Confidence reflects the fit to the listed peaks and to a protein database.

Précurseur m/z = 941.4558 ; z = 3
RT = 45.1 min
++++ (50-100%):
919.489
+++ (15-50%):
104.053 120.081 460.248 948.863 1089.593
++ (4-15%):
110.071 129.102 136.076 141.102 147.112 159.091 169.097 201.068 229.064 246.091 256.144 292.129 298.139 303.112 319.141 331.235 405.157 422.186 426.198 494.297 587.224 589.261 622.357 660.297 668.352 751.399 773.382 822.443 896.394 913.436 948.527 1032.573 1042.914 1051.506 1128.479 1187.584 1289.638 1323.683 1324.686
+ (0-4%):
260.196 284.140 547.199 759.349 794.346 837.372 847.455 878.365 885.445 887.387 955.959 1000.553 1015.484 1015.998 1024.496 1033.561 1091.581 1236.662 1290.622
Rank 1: MNGFNVLHPMGWDSFGLPAEQYAIK
Confidence: confident, 99%
Also possible: none
Mods: none
Elemental formula: C130H188N32O35S2
Calculated monoisotopic mass: 2821.3356 Da
Intensity explained: 74%
Backbone bonds with an ion: 15 of 24
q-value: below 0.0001
Species: Akkermansia muciniphila
Stretches of unproven order: M1-N2, F4-H8, P9-D13
Assigned peaks: y8 919.489; y8^2 460.248; immonium F 120.081; y10 1089.593; immonium M 104.053; internal PAEQYA 660.297; b2 246.091; y1-H2O 129.102; immonium H 110.071; y7 822.443; b3 303.112; b8 913.436; internal PAEQ 426.198; y6 751.399; y4 494.297; internal PAEQY 589.261; internal PAE 298.139; y1 147.112; internal PA 169.097; immonium W 159.091; y5 622.357; internal PMGWD 587.224; immonium Y 136.076; y9 1032.573; y12 isotope 1324.686; internal QY 292.129; y3 331.235; b2-NH3 229.064; internal PA-CO 141.102; y12 1323.683; internal NGF 319.141; y11 1236.662; y18-NH3^2 1015.484; b16-NH3^2 887.387; b7-NH3 759.349; a8 885.445; b5-NH3 547.199; y2 260.196

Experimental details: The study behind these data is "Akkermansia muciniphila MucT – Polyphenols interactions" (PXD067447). The sample originates from Akkermansia muciniphila ATCC BAA-835. Sample conditions: strain: MucT (ATCC BAA-835); material: cells; medium: basal medium; treatment: vehicle control; time: 21 h. Proteins were proteolysed with trypsin. Acquisition details: instrument Orbitrap Exploris 480, fragmentation HCD.